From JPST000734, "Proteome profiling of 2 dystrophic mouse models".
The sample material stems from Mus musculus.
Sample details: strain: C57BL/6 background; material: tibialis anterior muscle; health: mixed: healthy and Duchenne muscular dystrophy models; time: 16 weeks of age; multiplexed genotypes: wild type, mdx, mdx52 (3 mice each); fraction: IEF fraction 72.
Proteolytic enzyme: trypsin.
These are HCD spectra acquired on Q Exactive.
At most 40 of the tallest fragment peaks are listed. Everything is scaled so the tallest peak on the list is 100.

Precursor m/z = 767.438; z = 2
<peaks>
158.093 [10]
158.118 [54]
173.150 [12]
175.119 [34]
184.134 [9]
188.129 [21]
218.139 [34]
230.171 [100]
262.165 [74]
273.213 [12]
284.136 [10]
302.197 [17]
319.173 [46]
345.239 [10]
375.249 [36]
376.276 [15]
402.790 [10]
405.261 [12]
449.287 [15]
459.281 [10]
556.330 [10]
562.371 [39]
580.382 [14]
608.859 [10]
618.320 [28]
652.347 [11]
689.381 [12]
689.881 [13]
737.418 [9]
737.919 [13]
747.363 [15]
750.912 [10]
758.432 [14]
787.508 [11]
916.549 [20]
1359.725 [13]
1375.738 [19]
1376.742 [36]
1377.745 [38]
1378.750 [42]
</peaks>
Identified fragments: 230.171 [tag ion], 319.173 [y3+], 175.119 [y1+], 618.320 [y6+], 916.549 [b4+], 747.363 [y7+], 758.432 [prec-H2O++], 273.213 [a1+], 787.508 [b3+], 158.093 [y1-NH3+]
ID: (+229.16)-AK(+229.16)EELGEGSR [90%]
Chemical formula: C59[13C]8H114N16[15N]2O22; Backbone bonds with an ion: 4 of 9; Observed mass: 1532.861 Da